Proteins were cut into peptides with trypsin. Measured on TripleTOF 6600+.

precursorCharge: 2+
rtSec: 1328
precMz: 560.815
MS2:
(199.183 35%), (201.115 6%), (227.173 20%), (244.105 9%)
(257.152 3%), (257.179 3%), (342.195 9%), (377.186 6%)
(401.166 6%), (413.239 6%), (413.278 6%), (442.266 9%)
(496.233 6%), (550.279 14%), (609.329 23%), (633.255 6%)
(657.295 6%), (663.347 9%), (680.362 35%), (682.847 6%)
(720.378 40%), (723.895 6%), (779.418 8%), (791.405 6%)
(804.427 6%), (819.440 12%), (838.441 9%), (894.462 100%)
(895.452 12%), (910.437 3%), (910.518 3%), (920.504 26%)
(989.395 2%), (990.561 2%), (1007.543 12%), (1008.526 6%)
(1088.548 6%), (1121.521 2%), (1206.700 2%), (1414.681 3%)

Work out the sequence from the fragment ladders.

The neutral mass of the precursor (m/z 560.815, 2+) is 1119.615 Da.

y series from the C-terminal end, starting value H2O + H+ (19.018):
y(n) 496.233: +477.215 = an unassigned stretch
y(n) 609.329: +113.096 = L/I
y(n) 680.362: +71.033 = A
y(n) 779.418: +99.056 = V
y(n) 894.462: +115.044 = D
y(n) 1007.543: +113.081 = L/I
From the last y ion up to MH+: 113.08 = L/I

Combined: LLDVAL<gap 477.215>. These steps give only the mass of each gap. L = Leu or Ile.

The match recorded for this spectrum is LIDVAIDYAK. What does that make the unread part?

477.215 Da is DYAK, whose residues add up to 477.222.
The whole peptide comes to 1119.618 Da, against 1119.615 measured.

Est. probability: 99%
Interpreted peaks: 894.462 y8, 680.362 y6, 199.183 a2, 609.329 y5, 227.173 b2, 1007.543 y9, 663.347 y6-NH3, 779.418 y7, 496.233 y4